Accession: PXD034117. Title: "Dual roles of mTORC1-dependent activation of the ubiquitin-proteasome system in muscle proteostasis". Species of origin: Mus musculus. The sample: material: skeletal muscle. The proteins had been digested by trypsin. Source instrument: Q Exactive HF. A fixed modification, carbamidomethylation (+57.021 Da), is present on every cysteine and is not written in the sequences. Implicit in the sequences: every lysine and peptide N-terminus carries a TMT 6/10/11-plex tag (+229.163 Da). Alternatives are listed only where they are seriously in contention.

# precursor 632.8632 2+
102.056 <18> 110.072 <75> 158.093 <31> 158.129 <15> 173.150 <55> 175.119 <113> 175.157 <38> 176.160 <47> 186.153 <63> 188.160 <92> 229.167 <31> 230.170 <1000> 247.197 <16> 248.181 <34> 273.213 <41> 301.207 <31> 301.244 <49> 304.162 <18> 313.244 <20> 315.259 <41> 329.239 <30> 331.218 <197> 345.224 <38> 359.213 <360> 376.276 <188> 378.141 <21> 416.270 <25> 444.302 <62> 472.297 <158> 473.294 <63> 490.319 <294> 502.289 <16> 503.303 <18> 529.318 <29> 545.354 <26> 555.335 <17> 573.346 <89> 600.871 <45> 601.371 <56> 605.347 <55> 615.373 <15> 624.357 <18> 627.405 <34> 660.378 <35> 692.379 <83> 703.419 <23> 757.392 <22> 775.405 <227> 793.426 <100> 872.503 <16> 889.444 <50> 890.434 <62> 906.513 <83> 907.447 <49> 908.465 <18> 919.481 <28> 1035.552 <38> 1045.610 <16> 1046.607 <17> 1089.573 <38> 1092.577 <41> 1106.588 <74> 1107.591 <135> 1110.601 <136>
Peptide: ELTSDNK, 99%
Formula: C48[13C]8H95N11[15N]2O19
Calculated monoisotopic mass: 1263.7076 Da
Mass error: +3.3 ppm
Share of listed intensity explained: 63%
Backbone bonds with an ion: 6 of 6
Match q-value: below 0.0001
Organism: Mus musculus
Neutral mass: 1263.712 Da
Order not shown by the fragments: none
Ion assignments: 102.056 = imm E, 230.170 = cleaved tag, 331.218 = a1, 359.213 = b1, 376.276 = y1, 444.302 = a2, 472.297 = b2, 473.294 = y2-17, 490.319 = y2, 545.354 = a3, 555.335 = b3-18, 573.346 = b3, 605.347 = y3, 660.378 = b4, 692.379 = y4, 757.392 = b5-18, 775.405 = b5, 793.426 = y5, 889.444 = b6, 906.513 = y6